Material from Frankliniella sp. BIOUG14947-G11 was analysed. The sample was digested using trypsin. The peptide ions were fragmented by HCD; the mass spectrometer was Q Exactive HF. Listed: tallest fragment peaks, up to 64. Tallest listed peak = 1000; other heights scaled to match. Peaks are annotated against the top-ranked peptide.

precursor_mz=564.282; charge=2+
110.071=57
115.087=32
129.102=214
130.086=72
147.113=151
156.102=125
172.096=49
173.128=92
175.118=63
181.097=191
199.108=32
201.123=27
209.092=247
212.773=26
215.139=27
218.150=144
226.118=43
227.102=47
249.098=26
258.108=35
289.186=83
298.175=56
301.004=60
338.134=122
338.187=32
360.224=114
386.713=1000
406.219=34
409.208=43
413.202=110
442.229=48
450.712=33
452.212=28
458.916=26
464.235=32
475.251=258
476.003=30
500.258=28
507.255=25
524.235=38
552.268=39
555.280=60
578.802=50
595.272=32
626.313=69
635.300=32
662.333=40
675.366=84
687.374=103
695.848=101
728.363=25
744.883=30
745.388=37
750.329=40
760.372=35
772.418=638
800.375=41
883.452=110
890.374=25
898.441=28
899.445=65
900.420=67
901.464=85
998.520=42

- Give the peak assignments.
  147.113	y1 +K
218.150	y2 +A
289.186	y3 +A
360.224	y4 +A
475.251	y5 +D
675.366	y6 +K[+72.0211]
338.187	y6++
772.418	y7 +P
386.713	y7++
901.464	y8 +E
998.520	y9 +P
227.102	b2 +EP
129.102	y1-H2O
130.086	y1-NH3
201.123	y2-NH3
883.452	y8-H2O
442.229	y8-H2O++
209.092	b2-H2O
338.134	b3-H2O
635.300	b5-H2O
750.329	b6-H2O
199.108	a2
555.280	parent-H2O++
258.108	DAA internal
298.175	PK[+72.0211] internal
413.202	PK[+72.0211]D internal
626.313	PK[+72.0211]DAAA internal

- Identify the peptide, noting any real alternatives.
  EPEPK[+72.0211]DAAAK - 0.90

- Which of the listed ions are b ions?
  b2.

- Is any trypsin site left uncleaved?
  None were missed.